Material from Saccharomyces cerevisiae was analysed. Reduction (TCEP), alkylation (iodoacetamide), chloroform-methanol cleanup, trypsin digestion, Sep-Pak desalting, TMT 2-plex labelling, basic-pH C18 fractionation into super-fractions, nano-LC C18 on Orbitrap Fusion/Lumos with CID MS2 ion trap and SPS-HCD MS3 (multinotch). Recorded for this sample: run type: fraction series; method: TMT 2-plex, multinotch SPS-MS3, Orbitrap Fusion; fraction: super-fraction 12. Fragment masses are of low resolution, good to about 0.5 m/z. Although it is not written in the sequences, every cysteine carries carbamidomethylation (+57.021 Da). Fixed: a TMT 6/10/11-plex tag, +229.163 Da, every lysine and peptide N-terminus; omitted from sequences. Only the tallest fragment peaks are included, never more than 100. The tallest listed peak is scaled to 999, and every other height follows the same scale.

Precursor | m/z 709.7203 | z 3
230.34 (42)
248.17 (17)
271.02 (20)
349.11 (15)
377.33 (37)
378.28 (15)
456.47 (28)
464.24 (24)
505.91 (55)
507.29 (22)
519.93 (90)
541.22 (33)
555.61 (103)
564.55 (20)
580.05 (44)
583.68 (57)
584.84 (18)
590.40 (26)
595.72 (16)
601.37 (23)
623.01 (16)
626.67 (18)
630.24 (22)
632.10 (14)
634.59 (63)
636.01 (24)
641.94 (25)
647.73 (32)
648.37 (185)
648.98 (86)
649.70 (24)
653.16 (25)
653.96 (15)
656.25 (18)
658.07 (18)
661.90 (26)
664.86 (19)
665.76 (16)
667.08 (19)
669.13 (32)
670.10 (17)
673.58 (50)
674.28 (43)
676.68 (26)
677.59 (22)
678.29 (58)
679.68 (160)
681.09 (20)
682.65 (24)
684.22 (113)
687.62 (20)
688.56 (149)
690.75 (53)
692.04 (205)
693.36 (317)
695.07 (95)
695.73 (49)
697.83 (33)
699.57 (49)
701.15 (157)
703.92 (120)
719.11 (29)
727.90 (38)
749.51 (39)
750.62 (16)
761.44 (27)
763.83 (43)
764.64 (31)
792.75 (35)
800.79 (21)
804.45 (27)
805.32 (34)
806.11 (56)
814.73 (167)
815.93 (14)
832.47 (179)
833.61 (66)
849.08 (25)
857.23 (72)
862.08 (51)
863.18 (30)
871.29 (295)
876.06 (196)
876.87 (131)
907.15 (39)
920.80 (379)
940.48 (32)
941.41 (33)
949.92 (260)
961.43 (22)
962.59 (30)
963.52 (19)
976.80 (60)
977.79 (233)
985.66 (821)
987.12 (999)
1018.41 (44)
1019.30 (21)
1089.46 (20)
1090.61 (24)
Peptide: FSGCKAGEACTIVLR
Probability: 0.99
PTMs: only the fixed ones
Chemical formula: C86[13C]8H157N23[15N]2O26S2
Precursor mass error: +0.4 ppm
Matched intensity: 26%
Backbone bonds with an ion: 11 of 14
Protein match: T-complex protein 1 subunit beta (CCT2, P39076)
Precursor neutral mass: 2126.139 Da
Order not shown by the fragments: G3-K5, L14-R15
Explained peaks:
b1: 377.33
b2: 464.24
b5(2+): 519.93
y13(3+) or b6(2+): 555.61
y5: 601.37
b8(2+): 648.37
b9(2+): 684.22
precursor-H2O(3+): 703.92
y6: 761.44
b11(2+): 814.73
y7 or y13(2+): 832.47
b12(2+): 871.29
y14(2+): 876.06
b13(2+): 920.80
y8: 961.43
y9: 1018.41
y9+i: 1019.30
y10: 1089.46